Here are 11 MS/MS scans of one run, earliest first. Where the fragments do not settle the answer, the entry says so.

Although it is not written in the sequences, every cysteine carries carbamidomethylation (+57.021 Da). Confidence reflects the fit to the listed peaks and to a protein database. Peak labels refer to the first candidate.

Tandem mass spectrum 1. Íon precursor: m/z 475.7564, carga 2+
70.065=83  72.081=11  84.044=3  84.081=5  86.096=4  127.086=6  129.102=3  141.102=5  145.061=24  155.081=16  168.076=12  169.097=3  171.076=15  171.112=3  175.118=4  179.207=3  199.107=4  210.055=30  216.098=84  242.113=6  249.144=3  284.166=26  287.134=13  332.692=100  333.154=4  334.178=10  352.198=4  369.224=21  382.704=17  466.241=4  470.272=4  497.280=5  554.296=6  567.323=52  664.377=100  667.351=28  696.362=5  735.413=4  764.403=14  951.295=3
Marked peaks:
- y_1, 175.118
- y_3, 369.224
- y_4, 470.272
- y_5, 567.323
- y_5++, 284.166
- y_6, 664.377
- y_6++, 332.692
- y_7, 735.413
- b_2, 145.061
- b_3, 216.098
- b_4, 287.134
- y_3-NH3, 352.198
- internal AP-CO, 141.102
- internal AP, 169.097
- internal PT-CO, 171.112
- internal PT, 199.107
- imm. P, 70.065
Peptide call: SGAAPPTPPR
Certainty: 99%
Runners-up: none found
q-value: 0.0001

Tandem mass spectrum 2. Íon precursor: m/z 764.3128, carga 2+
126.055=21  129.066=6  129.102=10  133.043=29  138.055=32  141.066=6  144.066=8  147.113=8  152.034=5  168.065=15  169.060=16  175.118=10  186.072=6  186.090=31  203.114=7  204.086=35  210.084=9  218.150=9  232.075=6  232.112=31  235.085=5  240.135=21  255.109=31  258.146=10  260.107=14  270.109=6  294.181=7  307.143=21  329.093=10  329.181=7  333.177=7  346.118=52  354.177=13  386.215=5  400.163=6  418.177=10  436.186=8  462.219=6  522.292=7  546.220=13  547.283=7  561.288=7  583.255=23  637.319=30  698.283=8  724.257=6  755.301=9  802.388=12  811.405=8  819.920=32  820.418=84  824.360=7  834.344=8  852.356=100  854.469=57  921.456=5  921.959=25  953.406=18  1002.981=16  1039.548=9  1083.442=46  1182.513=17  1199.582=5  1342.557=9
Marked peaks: no assignments
Peptide call: no reliable match

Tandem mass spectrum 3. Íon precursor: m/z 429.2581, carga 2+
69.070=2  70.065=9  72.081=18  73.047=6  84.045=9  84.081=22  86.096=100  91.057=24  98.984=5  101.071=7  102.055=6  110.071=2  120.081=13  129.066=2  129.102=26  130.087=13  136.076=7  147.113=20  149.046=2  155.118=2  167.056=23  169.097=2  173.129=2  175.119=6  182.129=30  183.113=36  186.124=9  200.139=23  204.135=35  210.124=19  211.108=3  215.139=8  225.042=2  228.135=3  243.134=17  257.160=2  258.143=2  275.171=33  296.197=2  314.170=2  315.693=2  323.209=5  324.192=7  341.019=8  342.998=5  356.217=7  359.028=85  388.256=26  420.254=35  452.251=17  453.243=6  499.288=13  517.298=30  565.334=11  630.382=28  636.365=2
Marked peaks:
- y_1, 147.113
- y_2, 204.135
- y_3, 275.171
- y_4, 388.256
- y_5, 517.298
- y_6, 630.382
- y_6++, 315.693
- b_2, 228.135
- y_1-H2O, 129.102
- y_1-NH3, 130.087
- y_2-H2O, 186.124
- y_3-H2O, 257.160
- y_3-NH3, 258.143
- y_5-H2O, 499.288
- b_2-H2O, 210.124
- b_2-NH3, 211.108
- b_3-H2O, 323.209
- b_3-NH3, 324.192
- b_4-H2O, 452.251
- b_5-H2O, 565.334
- a_1, 101.071
- a_2, 200.139
- precursor-H2O++, 420.254
- internal AG, 129.066
- internal IE-CO, 215.139
- internal IE, 243.134
- internal ELA, 314.170
- internal IEL, 356.217
- imm. V, 72.081
- imm. E-H2O, 84.045
- imm. K-NH3, 84.081
- imm. L/I, 86.096
- imm. E, 102.055
Peptide call: QVIELAGK
Certainty: 99%
Runners-up: none found
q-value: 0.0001

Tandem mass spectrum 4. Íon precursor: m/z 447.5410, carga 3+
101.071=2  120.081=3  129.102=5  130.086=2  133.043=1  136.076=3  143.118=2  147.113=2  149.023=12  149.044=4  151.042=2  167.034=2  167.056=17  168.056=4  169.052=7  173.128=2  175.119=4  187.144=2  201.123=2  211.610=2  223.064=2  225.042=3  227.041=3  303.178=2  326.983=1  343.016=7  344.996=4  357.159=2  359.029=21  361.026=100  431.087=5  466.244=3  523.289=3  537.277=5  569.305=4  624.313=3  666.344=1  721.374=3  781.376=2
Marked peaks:
- y_1, 175.119
- y_2, 303.178
- y_3, 466.244
- y_4, 537.277
- y_5, 624.313
- y_6, 721.374
- b_3-H2O, 357.159
- a_2, 187.144
- imm. Q, 101.071
- imm. C(cam), 133.043
- imm. Y, 136.076
Peptide call: ITCMNPSAYQR
Certainty: 90%
Runners-up: none found
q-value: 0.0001

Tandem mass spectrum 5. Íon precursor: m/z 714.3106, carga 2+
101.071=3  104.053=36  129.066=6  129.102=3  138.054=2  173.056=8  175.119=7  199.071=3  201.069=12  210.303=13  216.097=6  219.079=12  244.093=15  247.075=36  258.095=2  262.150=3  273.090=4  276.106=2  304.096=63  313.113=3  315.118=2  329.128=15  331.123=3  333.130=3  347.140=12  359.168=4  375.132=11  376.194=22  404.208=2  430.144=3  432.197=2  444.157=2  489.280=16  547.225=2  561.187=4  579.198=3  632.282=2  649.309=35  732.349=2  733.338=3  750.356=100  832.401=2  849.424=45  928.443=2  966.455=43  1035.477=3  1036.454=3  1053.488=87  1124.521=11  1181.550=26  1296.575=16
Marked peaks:
- y_7, 966.455
- y_8, 1053.488
- y_10, 1296.575
- b_3, 375.132
- y_1-H2O, 129.102
- y_8-H2O, 1035.477
- y_8-NH3, 1036.454
- b_4-H2O, 444.157
- a_3, 347.140
- internal NES-H2O, 313.113
- internal NES, 331.123
- imm. M, 104.053
Peptide call: MNESDIWFEEK
Certainty: 25%
Runners-up: none found

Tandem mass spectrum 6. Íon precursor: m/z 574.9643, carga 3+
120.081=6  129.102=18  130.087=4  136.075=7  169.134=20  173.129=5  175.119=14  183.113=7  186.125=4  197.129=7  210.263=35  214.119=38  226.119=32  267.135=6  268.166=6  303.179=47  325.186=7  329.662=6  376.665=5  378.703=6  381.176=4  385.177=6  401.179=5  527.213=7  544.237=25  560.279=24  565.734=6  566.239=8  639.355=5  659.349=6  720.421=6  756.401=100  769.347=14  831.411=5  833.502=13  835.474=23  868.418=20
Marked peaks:
- y_1, 175.119
- y_2, 303.179
- y_5, 560.279
- y_6, 659.349
- y_7, 756.401
- y_7++, 378.703
- b_5, 544.237
- b_7, 769.347
- b_7++, 385.177
- b_8, 868.418
- y_3-NH3, 401.179
- b_2-H2O, 226.119
- b_5-NH3, 527.213
- b_7-NH3++, 376.665
- internal VP-CO, 169.134
- internal VP, 197.129
- internal PVA, 268.166
- internal PQV, 325.186
Peptide call: DKDGQPQVVPVAADQR
Certainty: 99%
Runners-up: none found
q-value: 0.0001

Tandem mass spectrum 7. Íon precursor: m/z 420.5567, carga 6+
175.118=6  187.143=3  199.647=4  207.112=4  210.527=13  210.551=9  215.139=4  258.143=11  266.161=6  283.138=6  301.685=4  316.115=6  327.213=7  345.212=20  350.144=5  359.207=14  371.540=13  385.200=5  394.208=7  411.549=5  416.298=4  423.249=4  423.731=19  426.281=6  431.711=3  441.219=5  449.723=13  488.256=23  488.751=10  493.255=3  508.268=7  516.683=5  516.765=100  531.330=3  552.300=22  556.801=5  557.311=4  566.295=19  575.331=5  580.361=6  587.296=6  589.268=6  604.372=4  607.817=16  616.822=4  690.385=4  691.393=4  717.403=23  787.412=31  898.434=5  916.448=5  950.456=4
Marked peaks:
- y_4, 575.331
- y_6, 787.412
- y_6++, 394.208
- y_7, 916.448
- y_10++, 587.296
- b_3, 327.213
- b_4, 426.281
- b_6, 580.361
- b_7, 717.403
- b_7++, 359.207
- b_8++, 423.731
- b_9++, 488.256
- b_10++, 516.765
- b_11++, 566.295
- b_12++, 616.822
- b_12+++, 411.549
- y_6-H2O++, 385.200
- y_7-H2O, 898.434
- y_7-H2O++, 449.723
- b_12-H2O++, 607.817
- internal TI-CO, 187.143
- internal TI, 215.139
- internal GVT, 258.143
- internal HK, 266.161
- internal EEG, 316.115
- internal PDH, 350.144
Peptide call: AVRVPGHEEGVTISGLEPDHKYK
Certainty: 99%
Runners-up: none found
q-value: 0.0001

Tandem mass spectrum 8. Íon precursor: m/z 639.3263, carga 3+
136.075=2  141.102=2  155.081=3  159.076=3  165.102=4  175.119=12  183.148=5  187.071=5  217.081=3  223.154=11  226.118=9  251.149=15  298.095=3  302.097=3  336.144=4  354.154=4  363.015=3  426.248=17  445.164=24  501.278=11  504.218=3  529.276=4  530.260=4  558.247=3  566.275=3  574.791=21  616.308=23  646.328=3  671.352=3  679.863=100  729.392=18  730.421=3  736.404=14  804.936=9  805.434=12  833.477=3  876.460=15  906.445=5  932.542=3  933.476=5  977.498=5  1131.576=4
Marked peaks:
- y_1, 175.119
- y_3++, 165.102
- y_4, 426.248
- y_10++, 574.791
- y_12++, 679.863
- y_13++, 736.404
- y_14++, 804.936
- b_3, 445.164
- b_4, 558.247
- y_8-NH3, 906.445
- y_10-NH3++, 566.275
- y_12-NH3++, 671.352
- internal PG, 155.081
- internal HL-CO, 223.154
- internal PQ, 226.118
- internal HL, 251.149
- internal CH, 298.095
- y_14++ isotope, 805.434
Peptide call: FCHLPIPQPDREPPGR
Certainty: 90%
Runners-up: none found
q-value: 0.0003

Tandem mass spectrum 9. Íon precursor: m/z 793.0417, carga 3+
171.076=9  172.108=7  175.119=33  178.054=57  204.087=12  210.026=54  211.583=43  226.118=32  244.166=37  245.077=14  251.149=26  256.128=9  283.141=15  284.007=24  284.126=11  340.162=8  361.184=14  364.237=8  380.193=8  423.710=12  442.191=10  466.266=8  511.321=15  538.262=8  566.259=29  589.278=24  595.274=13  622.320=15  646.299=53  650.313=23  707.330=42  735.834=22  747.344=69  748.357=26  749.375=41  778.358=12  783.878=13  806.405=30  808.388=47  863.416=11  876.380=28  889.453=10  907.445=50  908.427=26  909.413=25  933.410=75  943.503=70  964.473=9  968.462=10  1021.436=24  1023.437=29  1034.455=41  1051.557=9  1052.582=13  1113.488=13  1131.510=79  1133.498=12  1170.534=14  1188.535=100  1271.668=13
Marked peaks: no assignments
Peptide call: no reliable match

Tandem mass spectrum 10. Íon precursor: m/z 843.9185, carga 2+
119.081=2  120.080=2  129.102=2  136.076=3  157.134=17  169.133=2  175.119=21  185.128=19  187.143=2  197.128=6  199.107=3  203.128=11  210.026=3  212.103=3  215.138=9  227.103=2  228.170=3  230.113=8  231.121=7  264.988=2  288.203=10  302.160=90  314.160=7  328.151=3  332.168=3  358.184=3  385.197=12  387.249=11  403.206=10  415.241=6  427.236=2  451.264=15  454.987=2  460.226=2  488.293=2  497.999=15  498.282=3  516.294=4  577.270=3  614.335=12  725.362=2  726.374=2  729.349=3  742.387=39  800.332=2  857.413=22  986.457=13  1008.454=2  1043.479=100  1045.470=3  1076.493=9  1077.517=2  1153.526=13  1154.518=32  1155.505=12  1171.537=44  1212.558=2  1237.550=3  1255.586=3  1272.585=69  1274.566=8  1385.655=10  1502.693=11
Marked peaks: no assignments
Peptide call: unknown

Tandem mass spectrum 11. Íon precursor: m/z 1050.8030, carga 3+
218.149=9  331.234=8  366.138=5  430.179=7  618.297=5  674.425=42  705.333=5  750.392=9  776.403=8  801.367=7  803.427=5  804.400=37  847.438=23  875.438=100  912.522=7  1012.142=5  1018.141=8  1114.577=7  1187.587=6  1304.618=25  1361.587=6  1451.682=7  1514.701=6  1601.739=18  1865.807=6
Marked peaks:
- y_4, 618.297
- y_5, 705.333
- y_6, 804.400
- y_7, 875.438
Peptide call: VLDACSSEATHVVMEETSAEEAVSWQER
Certainty: 60%
Runners-up: none found

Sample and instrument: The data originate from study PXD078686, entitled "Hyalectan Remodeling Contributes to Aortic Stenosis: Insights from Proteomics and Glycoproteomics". The sample derives from Homo sapiens. Human aortic valve leaflets from heart transplant donors (controls) and from patients with calcific aortic valve disease, the latter split into noncalcified and calcified regions, were profiled by extracellular matrix proteomics to study hyalectan remodelling. This dataset holds the guanidine hydrochloride (core matrisome) extracts. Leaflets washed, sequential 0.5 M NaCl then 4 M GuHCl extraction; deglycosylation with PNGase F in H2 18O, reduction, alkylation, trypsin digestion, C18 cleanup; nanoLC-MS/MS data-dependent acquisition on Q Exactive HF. Conditions of this sample: material: aortic valve leaflet; extract: 4 M guanidine hydrochloride extract (core matrisome), deglycosylated. The enzyme used for digestion was trypsin. MS/MS on Q Exactive HF, fragmentation by HCD.